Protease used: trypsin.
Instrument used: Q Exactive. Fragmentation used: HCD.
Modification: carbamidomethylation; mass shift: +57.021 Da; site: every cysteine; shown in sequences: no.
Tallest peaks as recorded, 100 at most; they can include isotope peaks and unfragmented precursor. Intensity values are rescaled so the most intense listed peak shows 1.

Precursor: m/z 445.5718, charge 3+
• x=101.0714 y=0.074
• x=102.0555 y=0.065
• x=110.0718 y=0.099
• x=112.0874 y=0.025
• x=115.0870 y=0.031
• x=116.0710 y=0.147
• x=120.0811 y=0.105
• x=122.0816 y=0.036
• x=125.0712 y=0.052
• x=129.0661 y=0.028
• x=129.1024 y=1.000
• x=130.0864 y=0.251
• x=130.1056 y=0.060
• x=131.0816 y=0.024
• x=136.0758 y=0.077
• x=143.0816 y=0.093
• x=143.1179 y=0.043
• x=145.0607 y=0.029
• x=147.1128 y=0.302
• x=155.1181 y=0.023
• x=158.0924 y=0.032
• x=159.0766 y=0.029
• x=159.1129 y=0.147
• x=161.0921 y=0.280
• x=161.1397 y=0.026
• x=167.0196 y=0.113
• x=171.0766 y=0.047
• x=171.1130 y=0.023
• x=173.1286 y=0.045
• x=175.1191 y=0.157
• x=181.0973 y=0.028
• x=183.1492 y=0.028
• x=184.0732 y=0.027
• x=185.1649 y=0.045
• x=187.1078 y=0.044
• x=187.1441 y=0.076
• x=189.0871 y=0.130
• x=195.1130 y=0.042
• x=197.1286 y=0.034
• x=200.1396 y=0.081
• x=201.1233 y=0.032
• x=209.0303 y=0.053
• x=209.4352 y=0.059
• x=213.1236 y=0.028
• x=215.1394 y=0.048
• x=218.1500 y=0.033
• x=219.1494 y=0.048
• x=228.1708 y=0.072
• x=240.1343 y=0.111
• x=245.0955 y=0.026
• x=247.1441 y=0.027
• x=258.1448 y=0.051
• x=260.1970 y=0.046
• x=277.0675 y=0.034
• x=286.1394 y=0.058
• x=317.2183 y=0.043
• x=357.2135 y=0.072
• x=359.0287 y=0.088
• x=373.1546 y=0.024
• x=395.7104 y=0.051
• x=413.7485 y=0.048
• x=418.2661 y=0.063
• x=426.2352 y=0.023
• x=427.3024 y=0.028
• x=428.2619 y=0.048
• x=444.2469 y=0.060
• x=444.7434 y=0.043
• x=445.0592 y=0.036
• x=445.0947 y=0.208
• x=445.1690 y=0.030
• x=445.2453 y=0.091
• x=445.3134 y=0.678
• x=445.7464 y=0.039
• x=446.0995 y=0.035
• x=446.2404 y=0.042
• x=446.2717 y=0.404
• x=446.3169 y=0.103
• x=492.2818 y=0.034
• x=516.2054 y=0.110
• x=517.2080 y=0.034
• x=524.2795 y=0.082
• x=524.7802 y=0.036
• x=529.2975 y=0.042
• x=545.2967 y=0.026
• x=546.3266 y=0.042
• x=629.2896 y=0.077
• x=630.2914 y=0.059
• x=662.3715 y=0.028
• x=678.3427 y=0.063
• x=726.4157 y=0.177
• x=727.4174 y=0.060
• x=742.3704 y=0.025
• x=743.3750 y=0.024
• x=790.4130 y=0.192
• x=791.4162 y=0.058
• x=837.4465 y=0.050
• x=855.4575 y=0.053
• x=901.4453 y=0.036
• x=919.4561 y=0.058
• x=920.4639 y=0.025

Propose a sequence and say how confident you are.
  TSVKEPM(ox)QTGIK - almost certain

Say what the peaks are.
129.1024  y1-H2O
147.1128  y1
161.0921  a2
130.0864  y1-NH3
790.4130  y7
726.4157  y7-CH4SO
159.1129  y3^2+
189.0871  b2
524.2795  y9^2+
101.0714  Q immonium
357.2135  int. VKE
102.0555  E immonium
418.2661  y4
444.2469  int. SVKE
727.4174  y7-CH4SO isotope
130.1056  y1-H2O isotope
919.4561  y8
791.4162  y7 isotope
855.4575  y8-CH4SO
395.7104  y7^2+
171.0766  b2-H2O
260.1970  y2
317.2183  y3
546.3266  y5
529.2975  y5-NH3
524.7802  y9^2+ isotope
901.4453  y8-H2O
492.2818  y9-CH4SO^2+
201.1233  y4-NH3^2+
545.2967  b5
920.4639  y8 isotope
373.1546  int. PM(ox)Q

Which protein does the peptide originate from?
AAA domain-containing protein (A0A1I8GVT8), residues 1688 to 1699 (shared; other genes: 6).

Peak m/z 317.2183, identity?
Assignment for m/z 317.2183: y3, i.e. the last 3 residues (GIK), charge 1+.

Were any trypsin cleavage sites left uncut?
Missed after K4; count 1.

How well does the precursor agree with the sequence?
The expected m/z is 445.5710, making the error +1.8 ppm.